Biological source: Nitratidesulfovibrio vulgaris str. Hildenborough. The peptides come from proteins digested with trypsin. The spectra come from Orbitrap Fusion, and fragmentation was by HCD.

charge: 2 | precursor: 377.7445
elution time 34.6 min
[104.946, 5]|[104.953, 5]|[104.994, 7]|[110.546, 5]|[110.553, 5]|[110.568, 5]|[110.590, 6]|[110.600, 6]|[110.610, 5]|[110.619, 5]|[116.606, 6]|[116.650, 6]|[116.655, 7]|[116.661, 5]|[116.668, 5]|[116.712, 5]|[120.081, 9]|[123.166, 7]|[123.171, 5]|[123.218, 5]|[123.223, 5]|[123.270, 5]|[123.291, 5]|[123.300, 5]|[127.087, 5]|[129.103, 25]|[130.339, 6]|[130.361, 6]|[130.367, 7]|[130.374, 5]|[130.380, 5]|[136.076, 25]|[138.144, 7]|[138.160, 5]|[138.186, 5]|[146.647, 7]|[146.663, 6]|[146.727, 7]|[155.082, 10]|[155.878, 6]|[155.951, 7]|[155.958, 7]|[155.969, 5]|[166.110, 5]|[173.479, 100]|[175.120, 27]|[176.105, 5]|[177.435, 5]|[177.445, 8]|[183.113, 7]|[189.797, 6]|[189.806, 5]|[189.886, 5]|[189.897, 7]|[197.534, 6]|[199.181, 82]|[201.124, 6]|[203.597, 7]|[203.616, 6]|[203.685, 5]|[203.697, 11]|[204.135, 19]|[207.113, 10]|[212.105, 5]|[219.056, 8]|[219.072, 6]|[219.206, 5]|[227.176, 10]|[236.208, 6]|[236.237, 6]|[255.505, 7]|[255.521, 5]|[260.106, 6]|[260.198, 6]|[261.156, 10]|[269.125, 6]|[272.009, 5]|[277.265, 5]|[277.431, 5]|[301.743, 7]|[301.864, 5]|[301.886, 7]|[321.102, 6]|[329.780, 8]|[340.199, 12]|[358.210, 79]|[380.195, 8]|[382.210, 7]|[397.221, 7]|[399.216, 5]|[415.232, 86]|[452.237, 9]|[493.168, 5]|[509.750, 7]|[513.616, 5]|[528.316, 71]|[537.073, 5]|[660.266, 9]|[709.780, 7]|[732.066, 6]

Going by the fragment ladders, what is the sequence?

Precursor m/z 377.7445 at 2+ works out to 753.474 Da neutral mass.

Reading from the C-terminal end, the y series starts at water plus a proton (19.018):
y2 204.135: +185.117 = tentatively G + K, order unknown
y3 261.156: +57.021 = G
y4 358.210: +97.054 = P
y5 415.232: +57.022 = G
y6 528.316: +113.084 = L/I
Subtracting the last y ion from MH+: 226.17 = a mass that would fit L/I + L/I

What the steps support is <226.17>LGPG<185.117>; they leave the rest open. Leu and Ile weigh the same, so both are written L.

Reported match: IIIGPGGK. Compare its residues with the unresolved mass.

Gap 226.17 -> II (226.168)
Gap 185.117 -> GK (185.116)
Its calculated mass is 753.475 Da, and the precursor gives 753.474.

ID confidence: 0.99
Peak assignments:
- y1-18, 129.103
- a2, 199.181
- y2, 204.135
- internal GPG, 212.105
- b2, 227.176
- y3, 261.156
- internal GPGG, 269.125
- y4-18, 340.199
- y4, 358.210
- y5, 415.232
- y6, 528.316